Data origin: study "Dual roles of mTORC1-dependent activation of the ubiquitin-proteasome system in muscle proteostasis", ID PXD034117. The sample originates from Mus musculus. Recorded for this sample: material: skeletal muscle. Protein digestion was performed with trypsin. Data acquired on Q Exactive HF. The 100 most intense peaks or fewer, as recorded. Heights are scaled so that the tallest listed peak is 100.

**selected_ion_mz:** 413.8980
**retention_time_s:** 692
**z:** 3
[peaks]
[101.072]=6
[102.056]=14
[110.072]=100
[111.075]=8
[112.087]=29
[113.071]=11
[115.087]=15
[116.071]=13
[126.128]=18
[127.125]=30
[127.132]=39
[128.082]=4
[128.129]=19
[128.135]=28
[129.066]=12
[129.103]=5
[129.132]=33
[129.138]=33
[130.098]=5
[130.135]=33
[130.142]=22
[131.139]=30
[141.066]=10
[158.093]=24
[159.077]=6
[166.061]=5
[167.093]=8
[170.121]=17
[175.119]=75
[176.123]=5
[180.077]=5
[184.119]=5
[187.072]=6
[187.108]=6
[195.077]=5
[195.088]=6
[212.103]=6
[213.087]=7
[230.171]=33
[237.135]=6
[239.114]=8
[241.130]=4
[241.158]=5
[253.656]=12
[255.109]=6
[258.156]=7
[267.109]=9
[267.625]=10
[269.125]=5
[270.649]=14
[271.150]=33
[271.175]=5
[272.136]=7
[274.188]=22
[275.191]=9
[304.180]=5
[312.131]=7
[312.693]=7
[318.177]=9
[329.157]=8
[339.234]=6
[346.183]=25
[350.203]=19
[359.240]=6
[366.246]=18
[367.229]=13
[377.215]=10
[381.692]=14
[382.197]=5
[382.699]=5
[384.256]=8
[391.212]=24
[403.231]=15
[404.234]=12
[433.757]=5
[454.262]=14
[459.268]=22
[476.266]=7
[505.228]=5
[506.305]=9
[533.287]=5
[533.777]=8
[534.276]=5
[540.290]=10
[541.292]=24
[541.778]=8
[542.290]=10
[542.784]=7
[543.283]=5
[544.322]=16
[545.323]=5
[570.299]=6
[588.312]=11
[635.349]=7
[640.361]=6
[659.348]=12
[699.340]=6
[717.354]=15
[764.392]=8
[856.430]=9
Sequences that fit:
  [TMT6plex]-HREEIGNR (0.99)
Mods: a TMT 6/10/11-plex tag on the N-terminus; Theoretical neutral mass: 1238.6683 Da; Explained intensity: 60%; Bond coverage: 7 of 7; Observed mass: 1238.672 Da
What each peak is: imm. E at 102.056, imm. H at 110.072, imm. H isotope at 111.075, imm. R-NH3 at 112.087, tag reporter at 126.128, tag reporter at 127.125, tag reporter at 127.132, tag reporter at 128.129, tag reporter at 128.135, tag reporter at 129.132, tag reporter at 129.138, tag reporter at 130.135, tag reporter at 130.142, tag reporter at 131.139, y1-NH3 at 158.093, y1 at 175.119, y1 isotope at 176.123, b1++ at 184.119, intact tag at 230.171, b2-NH3++ at 253.656, y2-H2O at 271.150, y2-NH3 at 272.136, b3-NH3++ at 318.177, y3-NH3 at 329.157, a1 at 339.234, y3 at 346.183, b1 at 367.229, b4++ at 391.212, y4 at 459.268, b6++ at 476.266, b2-NH3 at 506.305, b7++ at 533.287, y5-H2O at 570.299, y5 at 588.312, b3-NH3 at 635.349, y6-H2O at 699.340, y6 at 717.354, b4-NH3 at 764.392, y7-NH3 at 856.430